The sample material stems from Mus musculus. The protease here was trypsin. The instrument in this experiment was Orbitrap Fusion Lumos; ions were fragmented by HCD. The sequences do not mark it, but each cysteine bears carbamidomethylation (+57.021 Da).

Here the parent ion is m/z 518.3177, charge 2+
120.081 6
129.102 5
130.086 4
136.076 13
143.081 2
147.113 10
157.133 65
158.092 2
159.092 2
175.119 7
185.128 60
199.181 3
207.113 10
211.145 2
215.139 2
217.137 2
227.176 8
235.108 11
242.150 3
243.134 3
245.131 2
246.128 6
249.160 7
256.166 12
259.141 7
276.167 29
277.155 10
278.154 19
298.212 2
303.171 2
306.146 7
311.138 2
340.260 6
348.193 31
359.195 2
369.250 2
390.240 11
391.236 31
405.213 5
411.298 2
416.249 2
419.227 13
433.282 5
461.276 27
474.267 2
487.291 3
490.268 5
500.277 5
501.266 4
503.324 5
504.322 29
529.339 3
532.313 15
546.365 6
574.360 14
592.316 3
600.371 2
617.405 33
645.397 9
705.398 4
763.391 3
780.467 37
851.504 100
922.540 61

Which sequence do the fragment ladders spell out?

At charge 2+, a precursor m/z of 518.3177 gives a neutral mass of 1034.621 Da.

y series, read from the C-terminus, starting from water plus a proton (19.018):
y1 147.113: +128.095 = K
y2 278.154: +131.041 = M
y3 391.236: +113.082 = L/I
y4 504.322: +113.086 = L/I
y5 617.405: +113.083 = L/I
y6 780.467: +163.062 = Y
y7 851.504: +71.037 = A
y8 922.540: +71.036 = A
Last y -> MH+ (whole peptide): 113.09 = L/I

b ladder, read from the N-terminal end, beginning with a proton (1.007):
b2 185.128: +184.121 = possibly A + L/I (order not shown)
b3 256.166: +71.038 = A
b4 419.227: +163.061 = Y
b5 532.313: +113.086 = L/I
b6 645.397: +113.084 = L/I
Taking water and the last b ion from MH+ leaves 372.22 = residues left unassigned

The matched peptide is LAAYLLLMK, calculated mass 1034.620 Da. The ladders do not distinguish L from I.

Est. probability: 99%
Interpreted peaks: y7 851.504, a2 157.133, y8 922.540, b2 185.128, y6 780.467, y5 617.405, int(AYL) 348.193, y3 391.236, y4 504.322, int(AYLL) 461.276, y2 278.154, b5 532.313, b4 419.227, imm(Y) 136.076, b3 256.166, int(YLL) 390.240, int(AY) 235.108, int(AY-CO) 207.113, y1 147.113, int(YL) 277.155, b6 645.397, int(LL) 227.176, int(AAY) 306.146, int(YL-CO) 249.160, int(LLL) 340.260, y1-H2O 129.102, int(YLLL) 503.324, y1-NH3 130.086, y4-NH3 487.291, int(LL-CO) 199.181, int(LM-CO) 217.137, int(LM) 245.131, int(AA) 143.081